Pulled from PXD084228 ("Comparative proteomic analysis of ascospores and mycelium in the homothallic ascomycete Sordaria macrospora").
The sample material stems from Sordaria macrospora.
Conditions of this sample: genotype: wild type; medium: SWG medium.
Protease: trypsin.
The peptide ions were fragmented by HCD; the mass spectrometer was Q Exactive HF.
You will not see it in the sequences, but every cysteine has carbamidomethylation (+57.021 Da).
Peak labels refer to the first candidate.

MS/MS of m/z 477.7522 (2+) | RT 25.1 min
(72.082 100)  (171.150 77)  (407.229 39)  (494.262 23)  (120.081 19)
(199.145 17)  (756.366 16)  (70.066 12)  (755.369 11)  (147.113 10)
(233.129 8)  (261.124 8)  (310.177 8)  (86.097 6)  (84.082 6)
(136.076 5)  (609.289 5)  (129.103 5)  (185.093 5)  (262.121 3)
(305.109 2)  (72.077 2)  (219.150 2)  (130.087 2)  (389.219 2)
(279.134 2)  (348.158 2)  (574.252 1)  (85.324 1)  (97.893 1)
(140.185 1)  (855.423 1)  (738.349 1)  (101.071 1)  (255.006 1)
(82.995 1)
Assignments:
* 70.07 = Imm-P
* 72.08 = Imm-V
* 84.08 = Imm-K-NH3
* 120.08 = Imm-F
* 129.10 = y1-H2O
* 130.09 = y1-NH3
* 136.08 = Imm-Y
* 147.11 = y1
* 171.15 = a2
* 185.09 = internal SP
* 199.15 = b2
* 233.13 = internal PY-CO
* 261.12 = internal PY
* 310.18 = y2
* 348.16 = internal SPY
* 389.22 = y3-H2O
* 407.23 = y3
* 494.26 = y4
* 609.29 = y5
* 738.35 = y6-H2O
* 855.42 = y7
Sequence: VVFN[Deamidated]SPYK, high, 99%
Molecular formula: C46H67N9O13
Theoretical neutral mass: 953.4858 Da
Precursor mass error: +4.2 ppm
Bonds covered: 7 of 7
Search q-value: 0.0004
Protein: 60S ribosomal protein L2 (SMACR_08848, A0A8S8ZX45)
Residues: 61-68
Observed mass: 953.490 Da